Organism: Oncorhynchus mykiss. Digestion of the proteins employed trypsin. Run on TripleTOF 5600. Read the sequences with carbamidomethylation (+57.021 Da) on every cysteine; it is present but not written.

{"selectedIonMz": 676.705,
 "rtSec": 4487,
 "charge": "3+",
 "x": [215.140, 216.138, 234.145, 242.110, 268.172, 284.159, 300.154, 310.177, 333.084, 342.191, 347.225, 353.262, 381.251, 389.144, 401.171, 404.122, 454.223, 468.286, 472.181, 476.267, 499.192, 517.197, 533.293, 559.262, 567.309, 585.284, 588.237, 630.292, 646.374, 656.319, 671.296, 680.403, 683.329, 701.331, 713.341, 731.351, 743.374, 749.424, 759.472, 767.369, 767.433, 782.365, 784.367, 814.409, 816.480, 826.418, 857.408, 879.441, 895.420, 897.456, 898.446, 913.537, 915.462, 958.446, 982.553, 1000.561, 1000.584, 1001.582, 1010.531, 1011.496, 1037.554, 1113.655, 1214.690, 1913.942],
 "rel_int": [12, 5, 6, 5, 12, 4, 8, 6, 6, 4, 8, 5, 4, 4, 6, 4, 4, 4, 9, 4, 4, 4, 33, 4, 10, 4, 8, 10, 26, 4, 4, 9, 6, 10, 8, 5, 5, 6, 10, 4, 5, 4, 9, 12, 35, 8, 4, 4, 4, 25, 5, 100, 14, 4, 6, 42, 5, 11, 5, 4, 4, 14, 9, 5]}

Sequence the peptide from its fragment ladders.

Precursor record: m/z 676.705 | charge 3+ | neutral mass 2027.093 Da.

Starting from water plus a proton (19.018), the y series reads from the C-terminus:
y2 234.145: +215.127 = tentatively K + S, order unknown
y3 347.225: +113.080 = L/I
y4 476.267: +129.042 = E
y5 533.293: +57.026 = G
y6 646.374: +113.081 = L/I
y7 759.472: +113.098 = L/I
y8 816.480: +57.008 = G
y9 913.537: +97.057 = P
y10 1000.561: +87.024 = S
y11 1113.655: +113.094 = L/I
y12 1214.690: +101.035 = T
Last y ion to MH+: 813.41 = residues not identified by this step

In the b series, reading runs from the N-terminus and begins at a proton (1.007):
b 588.237: +587.230 = residues not identified by this step
b 701.331: +113.094 = L/I
b 814.409: +113.078 = L/I
b 915.462: +101.053 = T

Combined: <587.230>LLTLSPGLLGEL<215.127>. These steps give only the mass of each gap. L is written for L/I.

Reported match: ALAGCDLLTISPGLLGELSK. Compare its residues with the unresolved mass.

587.230 Da is ALAGC(cam)D, whose residues add up to 587.237.
215.127 Da is SK, whose residues add up to 215.127.
Calculated mass 2027.097 Da; observed 2027.093 Da.

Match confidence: 99%
Annotated peaks: 215.140 = internal-LT, 216.138 = y_2-18, 234.145 = y_2, 242.110 = internal-SPG, 300.154 = internal-LGE, 333.084 = internal-GCD, 347.225 = y_3, 381.251 = internal-PGLL, 404.122 = internal-AGCD, 476.267 = y_4, 533.293 = y_5, 567.309 = internal-PGLLGE, 588.237 = b_6, 646.374 = y_6, 683.329 = b_7-18, 701.331 = b_7, 759.472 = y_7, 814.409 = b_8, 816.480 = y_8, 897.456 = b_9-18, 913.537 = y_9, 915.462 = b_9, 982.553 = y_10-18, 1000.561 = y_10, 1010.531 = b_10-18, 1113.655 = y_11, 1214.690 = y_12